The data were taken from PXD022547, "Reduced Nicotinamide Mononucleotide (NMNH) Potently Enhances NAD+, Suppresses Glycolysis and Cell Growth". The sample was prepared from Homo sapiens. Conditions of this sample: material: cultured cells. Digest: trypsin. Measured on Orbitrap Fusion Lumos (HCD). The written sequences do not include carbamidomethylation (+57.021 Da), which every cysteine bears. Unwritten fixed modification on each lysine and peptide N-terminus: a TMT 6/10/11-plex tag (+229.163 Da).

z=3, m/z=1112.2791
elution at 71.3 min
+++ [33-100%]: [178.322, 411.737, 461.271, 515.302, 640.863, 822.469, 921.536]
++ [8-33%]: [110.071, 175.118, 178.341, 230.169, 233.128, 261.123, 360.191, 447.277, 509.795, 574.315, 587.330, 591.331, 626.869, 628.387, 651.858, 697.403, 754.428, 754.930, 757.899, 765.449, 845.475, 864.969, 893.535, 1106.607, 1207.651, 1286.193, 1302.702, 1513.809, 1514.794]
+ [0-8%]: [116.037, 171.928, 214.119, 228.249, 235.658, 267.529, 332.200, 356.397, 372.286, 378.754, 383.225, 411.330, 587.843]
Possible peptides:
1) GIDIHGVPYVINVTLPDEKQNYVHR	99%
Modifications: only the fixed ones
Calculated monoisotopic mass: 3333.8239 Da
Precursor mass error: -2.5 ppm
Cleavages seen: 16 of 24
From protein: ATP-dependent RNA helicase DDX1 (DDX1, Q92499)
Species: Homo sapiens
Precursor neutral mass: 3333.815 Da
Ions assigned: immonium H at 110.071, y1 at 175.118, internal NV at 214.119, intact tag at 230.169, internal PY-CO at 233.128, internal PY at 261.123, internal VPY at 360.191, a2 at 372.286, b5^2 at 383.225, b6^2 at 411.737, b7^2 at 461.271, b8^2 at 509.795, b3 at 515.302, y4 at 574.315, y7^2 at 587.330, b9^2 at 591.331, b4 at 628.387, b10^2 at 640.863, y8^2 at 651.858, b11^2 at 697.403, b12^2 at 754.428, b12^2 iso1 at 754.930, y10^2 at 757.899, b5 at 765.449, b6 at 822.469, b14-H2O^2 at 845.475, y12^2 at 864.969, a7 at 893.535, b7 at 921.536, precursor-NH3^3 at 1106.607, y18^2 at 1207.651, y8 at 1302.702, y10 at 1514.794